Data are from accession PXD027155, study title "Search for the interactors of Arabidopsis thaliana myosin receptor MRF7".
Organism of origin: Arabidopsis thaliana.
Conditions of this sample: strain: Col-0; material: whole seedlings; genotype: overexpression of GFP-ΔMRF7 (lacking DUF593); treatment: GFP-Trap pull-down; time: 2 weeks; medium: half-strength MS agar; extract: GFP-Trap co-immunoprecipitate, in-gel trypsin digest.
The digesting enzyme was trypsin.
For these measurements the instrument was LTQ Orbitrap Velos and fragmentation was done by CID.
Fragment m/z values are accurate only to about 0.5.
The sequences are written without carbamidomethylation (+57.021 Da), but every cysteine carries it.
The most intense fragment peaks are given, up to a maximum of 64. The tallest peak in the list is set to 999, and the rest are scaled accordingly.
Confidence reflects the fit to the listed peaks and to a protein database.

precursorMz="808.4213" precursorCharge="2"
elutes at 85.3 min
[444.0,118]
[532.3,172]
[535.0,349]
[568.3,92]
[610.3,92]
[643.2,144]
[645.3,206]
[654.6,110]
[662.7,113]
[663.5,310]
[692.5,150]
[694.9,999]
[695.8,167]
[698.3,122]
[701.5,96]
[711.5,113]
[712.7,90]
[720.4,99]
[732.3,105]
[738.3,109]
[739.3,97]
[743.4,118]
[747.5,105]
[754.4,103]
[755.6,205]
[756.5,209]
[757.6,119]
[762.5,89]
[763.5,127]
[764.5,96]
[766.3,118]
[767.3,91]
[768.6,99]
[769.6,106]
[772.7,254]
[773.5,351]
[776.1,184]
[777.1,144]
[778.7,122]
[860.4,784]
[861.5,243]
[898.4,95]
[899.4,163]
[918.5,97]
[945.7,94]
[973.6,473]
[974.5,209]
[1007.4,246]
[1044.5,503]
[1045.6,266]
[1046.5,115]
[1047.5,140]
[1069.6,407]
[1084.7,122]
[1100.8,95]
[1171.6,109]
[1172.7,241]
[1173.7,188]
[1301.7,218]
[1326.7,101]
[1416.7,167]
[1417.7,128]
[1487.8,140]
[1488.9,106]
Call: KADEQALSQLLEDR
Match confidence: 0.99
Modified residues: none
Monoisotopic mass: 1614.8213 Da
Error: +4.2 ppm
Share of listed intensity explained: 41%
Bonds covered: 11 of 13
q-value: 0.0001
Assignments:
y4: 532.3
y5: 645.3
y6: 773.5
y7: 860.4
y8: 973.6
y9: 1044.5
y10: 1172.7
y11: 1301.7
y12: 1416.7
y13: 1487.8
b7: 756.5
b10: 1084.7
b12: 1326.7
b7 isotope: 757.6
y7 isotope: 861.5
y8 isotope: 974.5
y9 isotope: 1045.6
y10 isotope: 1173.7
y12 isotope: 1417.7
y13 isotope: 1488.9